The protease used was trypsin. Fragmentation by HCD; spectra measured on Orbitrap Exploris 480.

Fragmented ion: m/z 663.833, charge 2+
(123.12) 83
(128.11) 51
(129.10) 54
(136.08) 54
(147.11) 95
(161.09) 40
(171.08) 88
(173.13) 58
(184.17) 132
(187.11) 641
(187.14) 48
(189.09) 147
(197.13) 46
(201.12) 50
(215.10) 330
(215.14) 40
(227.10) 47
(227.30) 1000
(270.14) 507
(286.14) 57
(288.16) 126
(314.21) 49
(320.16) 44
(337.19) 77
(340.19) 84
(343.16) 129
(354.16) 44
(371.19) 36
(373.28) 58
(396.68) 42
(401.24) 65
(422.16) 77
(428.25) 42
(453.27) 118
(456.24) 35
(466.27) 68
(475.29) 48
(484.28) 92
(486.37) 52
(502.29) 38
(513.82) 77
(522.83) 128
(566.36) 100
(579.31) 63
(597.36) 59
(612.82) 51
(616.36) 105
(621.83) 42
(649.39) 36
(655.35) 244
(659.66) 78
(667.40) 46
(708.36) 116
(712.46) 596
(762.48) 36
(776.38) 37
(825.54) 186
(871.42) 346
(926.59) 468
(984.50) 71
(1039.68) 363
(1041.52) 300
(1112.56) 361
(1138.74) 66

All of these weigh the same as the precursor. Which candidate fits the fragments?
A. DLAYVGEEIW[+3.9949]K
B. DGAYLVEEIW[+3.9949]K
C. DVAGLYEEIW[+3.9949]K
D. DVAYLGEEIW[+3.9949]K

The answer is C.

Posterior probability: 90%
Interpreted peaks:
mz,ion
147.11,y1
337.19,y2
579.31,y4
708.36,y5
871.42,y6
984.50,y7
1041.52,y8
1112.56,y9
215.10,b2
286.14,b3
343.16,b4
456.24,b5
129.10,y1-H2O
320.16,y2-NH3
187.11,a2
428.25,a5
422.16,YEE internal
136.08,imm. Y